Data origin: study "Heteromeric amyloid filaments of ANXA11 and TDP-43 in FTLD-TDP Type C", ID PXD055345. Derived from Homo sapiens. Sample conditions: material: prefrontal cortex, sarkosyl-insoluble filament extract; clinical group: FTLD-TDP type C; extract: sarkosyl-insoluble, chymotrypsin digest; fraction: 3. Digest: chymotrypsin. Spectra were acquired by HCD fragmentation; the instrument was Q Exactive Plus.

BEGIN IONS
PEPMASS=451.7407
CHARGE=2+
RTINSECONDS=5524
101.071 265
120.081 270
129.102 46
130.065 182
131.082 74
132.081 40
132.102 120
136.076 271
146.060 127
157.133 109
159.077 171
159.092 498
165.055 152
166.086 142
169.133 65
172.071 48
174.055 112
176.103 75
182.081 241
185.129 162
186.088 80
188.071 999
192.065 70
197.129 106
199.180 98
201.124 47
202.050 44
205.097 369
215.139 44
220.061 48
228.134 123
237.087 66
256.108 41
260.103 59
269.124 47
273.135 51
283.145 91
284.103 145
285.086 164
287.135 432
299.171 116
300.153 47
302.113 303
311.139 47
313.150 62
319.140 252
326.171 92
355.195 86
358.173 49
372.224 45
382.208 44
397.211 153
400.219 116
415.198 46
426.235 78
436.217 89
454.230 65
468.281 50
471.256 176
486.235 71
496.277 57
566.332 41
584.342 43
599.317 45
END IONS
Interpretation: TGQLALNW
Probability: 0.99
Modifications: none
Formula: C41H63N11O12
Explained intensity: 38%
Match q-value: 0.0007
Precursor neutral mass: 901.467 Da
What each peak is: 101.07 is immonium Q, 131.08 is a2, 159.08 is b2, 159.09 is immonium W, 205.10 is y1, 269.12 is b3-H2O, 287.14 is b3, 299.17 is int GQL, 302.11 is y2-NH3, 319.14 is y2, 372.22 is a4, 382.21 is b4-H2O, 400.22 is b4, 415.20 is y3-NH3, 454.23 is b5-NH3, 471.26 is b5, 486.24 is y4-NH3, 566.33 is b6-H2O, 584.34 is b6, 599.32 is y5-NH3